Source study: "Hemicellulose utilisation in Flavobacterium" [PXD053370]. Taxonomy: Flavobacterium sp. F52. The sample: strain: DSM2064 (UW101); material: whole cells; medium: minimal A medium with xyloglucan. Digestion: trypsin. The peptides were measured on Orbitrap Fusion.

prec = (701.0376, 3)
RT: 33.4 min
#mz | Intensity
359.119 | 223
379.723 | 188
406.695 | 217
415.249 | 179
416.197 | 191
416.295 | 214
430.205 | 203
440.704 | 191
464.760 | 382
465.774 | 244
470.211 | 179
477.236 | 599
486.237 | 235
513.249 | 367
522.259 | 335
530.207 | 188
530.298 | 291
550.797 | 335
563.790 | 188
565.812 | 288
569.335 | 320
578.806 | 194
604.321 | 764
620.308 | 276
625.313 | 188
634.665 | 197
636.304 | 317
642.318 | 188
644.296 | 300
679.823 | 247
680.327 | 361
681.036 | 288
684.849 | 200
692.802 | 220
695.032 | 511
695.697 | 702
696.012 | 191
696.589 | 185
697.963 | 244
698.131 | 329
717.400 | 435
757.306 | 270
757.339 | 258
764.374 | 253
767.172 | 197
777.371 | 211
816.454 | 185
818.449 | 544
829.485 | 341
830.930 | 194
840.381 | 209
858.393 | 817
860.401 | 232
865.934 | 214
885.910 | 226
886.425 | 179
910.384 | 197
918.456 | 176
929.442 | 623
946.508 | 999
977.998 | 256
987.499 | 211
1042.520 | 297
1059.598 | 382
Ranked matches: {"REELNDTIALQTIDWKR": "99%"}
Elemental formula: C91H149N27O30
Monoisotopic mass: 2100.0964 Da
Explained intensity: 40%
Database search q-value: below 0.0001
Neutral mass: 2100.091 Da
Order not fixed by the main ion series: R1-N5, D14-R17
Annotation:
- internal DWK, 430.205
- y7-H2O++, 464.760
- b8-H2O++, 477.236
- b8++, 486.237
- b9-NH3++, 513.249
- y8++, 530.298
- y9++, 565.812
- y4, 604.321
- b5, 642.318
- p-H2O+++, 695.032
- y5, 717.400
- b6, 757.339
- y6, 818.449
- b7-H2O, 840.381
- b7, 858.393
- y7, 946.508
- b9, 1042.520
- y8, 1059.598